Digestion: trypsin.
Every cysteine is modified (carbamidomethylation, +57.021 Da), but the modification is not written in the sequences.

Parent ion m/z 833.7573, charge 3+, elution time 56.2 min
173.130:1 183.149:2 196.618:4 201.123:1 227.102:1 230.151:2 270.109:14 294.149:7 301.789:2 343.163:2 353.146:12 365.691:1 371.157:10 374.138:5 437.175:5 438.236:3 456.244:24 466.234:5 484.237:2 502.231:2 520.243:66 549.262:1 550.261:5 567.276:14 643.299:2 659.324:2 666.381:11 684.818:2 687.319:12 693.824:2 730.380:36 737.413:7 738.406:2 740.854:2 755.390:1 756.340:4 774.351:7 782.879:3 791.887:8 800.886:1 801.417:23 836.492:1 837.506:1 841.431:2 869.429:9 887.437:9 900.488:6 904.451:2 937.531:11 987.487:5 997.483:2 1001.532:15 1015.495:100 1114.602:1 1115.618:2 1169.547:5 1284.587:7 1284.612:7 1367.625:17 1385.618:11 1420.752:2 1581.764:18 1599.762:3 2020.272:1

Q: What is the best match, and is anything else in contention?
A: [-17.0265]-QSTHLHSLQPGDTLTVAPIPEM[+15.9949]K (prob. 99%)

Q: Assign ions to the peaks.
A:
y(2)+ +M[+15.9949]K 294.15
y(4)+ +PE 520.24
y(6)+ +PI 730.38
y(6)++ 365.69
y(7)+ +A 801.42
y(8)+ +V 900.49
y(9)+ +T 1001.53
y(10)+ +L 1114.60
b(4)+ 437.18
b(5)+ +L 550.26
b(6)+ +H 687.32
b(7)+ +S 774.35
b(8)+ +L 887.44
b(9)+ +Q 1015.50
b(11)+ +PG 1169.55
b(12)+ +D 1284.59
b(13)+ +T 1385.62
b(15)+ +LT 1599.76
y(2)-CH4SO+ 230.15
y(4)-CH4SO+ 456.24
y(4)-H2O+ 502.23
y(6)-CH4SO+ 666.38
y(7)-CH4SO+ 737.41
y(9)-CH4SO+ 937.53
b(7)-H2O+ 756.34
b(8)-H2O+ 869.43
b(9)-H2O+ 997.48
b(13)-H2O+ 1367.63
b(13)-NH3++ 684.82
b(14)-H2O++ 740.85
b(15)-H2O+ 1581.76
b(15)-NH3++ 791.89
a(6)+ 659.32
SL-CO internal 173.13
SL internal 201.12
PE internal 227.10
PGD internal 270.11
PGDT internal 371.16
PEM[+15.9949] internal 374.14
PGDTL internal 484.24

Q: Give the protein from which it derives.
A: NADH-cytochrome b5 reductase (SMACR_03076, A0A8S8ZR34), residues 158 to 180.